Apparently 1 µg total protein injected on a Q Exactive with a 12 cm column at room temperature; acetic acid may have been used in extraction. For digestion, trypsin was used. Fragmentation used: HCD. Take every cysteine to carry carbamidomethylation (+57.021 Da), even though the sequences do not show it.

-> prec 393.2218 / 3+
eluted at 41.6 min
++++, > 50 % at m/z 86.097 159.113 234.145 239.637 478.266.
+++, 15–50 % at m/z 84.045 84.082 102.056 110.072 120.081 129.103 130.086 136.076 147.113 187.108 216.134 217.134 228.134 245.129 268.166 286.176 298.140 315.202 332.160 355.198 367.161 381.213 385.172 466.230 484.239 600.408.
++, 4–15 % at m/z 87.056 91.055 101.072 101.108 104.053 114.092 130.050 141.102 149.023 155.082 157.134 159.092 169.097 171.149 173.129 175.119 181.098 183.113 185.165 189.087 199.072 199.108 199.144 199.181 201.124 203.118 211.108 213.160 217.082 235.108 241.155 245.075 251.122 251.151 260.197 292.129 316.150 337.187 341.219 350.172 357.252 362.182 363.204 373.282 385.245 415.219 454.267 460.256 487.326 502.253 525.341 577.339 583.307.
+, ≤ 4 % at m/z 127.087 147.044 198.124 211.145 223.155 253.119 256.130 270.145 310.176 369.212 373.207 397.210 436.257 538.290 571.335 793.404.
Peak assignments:
147.113,y1+ +K
234.145,y2+ +S
381.213,y3+ +F
478.266,y4+ +P
239.637,y4++
577.339,y5+ +V
793.404,y7+ +SE
397.210,y7++
187.108,b2+ +VS
286.176,b3+ +V
385.245,b4+ +V
129.103,y1-H2O+
130.086,y1-NH3+
216.134,y2-H2O+
363.204,y3-H2O+
460.256,y4-H2O+
169.097,b2-H2O+
268.166,b3-H2O+
454.267,b5-H2O+
583.307,b6-H2O+
159.113,a2+
357.252,a4+
171.149,int(VV-CO)
189.087,int(SE-CO)
199.072,int(SE-H2O)
199.144,int(VV)
217.082,int(SE)
217.134,int(PF-CO)
235.108,int(FS)
245.129,int(PF)
298.140,int(VSE-H2O)
316.150,int(VSE)
332.160,int(PFS)
373.207,int(SVVS)
415.219,int(VVSE)
84.045,imm(E-H2O)
84.082,imm(K-NH3)
101.108,imm(K)
102.056,imm(E)
120.081,imm(F)
Likeliest peptide: VSVVSEVPFSK
Assignment confidence: high
Lower-ranked matches: none
Mods: none | Chemical formula: C54H88N12O17 | Share of listed intensity explained: 64% | Bond coverage: 8 of 10 | Stretches of unproven order: V1-S2, S5-E6